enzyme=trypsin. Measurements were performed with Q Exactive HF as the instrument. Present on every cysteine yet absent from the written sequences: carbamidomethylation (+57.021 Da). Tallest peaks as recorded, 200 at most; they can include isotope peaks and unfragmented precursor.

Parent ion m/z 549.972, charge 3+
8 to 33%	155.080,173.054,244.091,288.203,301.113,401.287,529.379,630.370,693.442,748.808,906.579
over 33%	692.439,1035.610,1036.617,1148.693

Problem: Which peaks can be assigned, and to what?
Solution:
y2 288.203
y3 401.287
y4 529.379
y5 692.439
y7 906.579
y8 1035.610
y9 1148.693
y10-NH3²⁺ 630.370
int. GD 173.054
int. DQ 244.091
int. GDQ 301.113
y5 13C 693.442
y8 13C 1036.617

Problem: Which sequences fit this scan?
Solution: AGAGDQIETIYKILR
ID confidence: 99%

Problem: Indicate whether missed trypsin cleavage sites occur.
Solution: The missed-cleavage count is 1, with no cut after K12.